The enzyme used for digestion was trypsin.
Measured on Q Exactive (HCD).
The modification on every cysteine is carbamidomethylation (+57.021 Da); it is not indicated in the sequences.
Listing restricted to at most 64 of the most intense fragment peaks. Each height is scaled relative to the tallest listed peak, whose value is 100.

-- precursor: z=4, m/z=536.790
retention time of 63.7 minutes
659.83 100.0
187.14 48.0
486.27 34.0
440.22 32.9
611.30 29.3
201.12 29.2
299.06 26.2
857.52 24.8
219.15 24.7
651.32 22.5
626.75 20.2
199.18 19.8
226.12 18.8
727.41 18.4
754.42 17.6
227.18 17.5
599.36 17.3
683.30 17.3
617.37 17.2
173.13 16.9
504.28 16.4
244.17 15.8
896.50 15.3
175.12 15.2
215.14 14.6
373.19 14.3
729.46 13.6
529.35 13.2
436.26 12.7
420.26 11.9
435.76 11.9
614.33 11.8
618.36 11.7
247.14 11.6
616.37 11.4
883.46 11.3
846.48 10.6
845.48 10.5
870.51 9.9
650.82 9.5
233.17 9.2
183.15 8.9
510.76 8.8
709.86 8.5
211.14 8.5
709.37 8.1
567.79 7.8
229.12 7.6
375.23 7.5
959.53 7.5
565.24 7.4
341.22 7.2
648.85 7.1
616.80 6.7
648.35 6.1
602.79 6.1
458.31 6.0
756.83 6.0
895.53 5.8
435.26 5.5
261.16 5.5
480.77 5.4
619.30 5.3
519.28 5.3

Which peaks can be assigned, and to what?
internal VT-28 = 173.13, y1 = 175.12, a2 = 183.15, internal VT = 201.12, b2 = 211.14, internal PQ = 226.12, internal EV = 229.12, internal FL-28 = 233.17, internal FL = 261.16, internal LQV = 341.22, internal PQF = 373.19, y3 = 375.23, y11^3 = 440.22, b4 = 486.27, y4 = 504.28, y8^2 = 510.76, internal PSNHE = 565.24, y9^2 = 567.79, b5 = 599.36, y10-17^2 = 602.79, y10^2 = 611.30, internal PQFLQ = 614.33, y5 = 617.37, y11-18^2 = 650.82, y11-17^2 = 651.32, y11^2 = 659.83, y12^2 = 709.37, y12^2 13C = 709.86, b6 = 727.41, y6 = 754.42, y7 = 883.46

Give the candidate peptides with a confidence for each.
LPQFLQVPSNHEHIEVTR - confident, 99%

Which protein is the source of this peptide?
Ryanodine receptor 2 (Ryr2, E9Q401), residues 1255 to 1272.

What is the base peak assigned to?
m/z 659.83 is due to y11^2, that is, the last 11 residues (PSNHEHIEVTR), charge 2+.

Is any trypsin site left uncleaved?
Missed cleavages: none.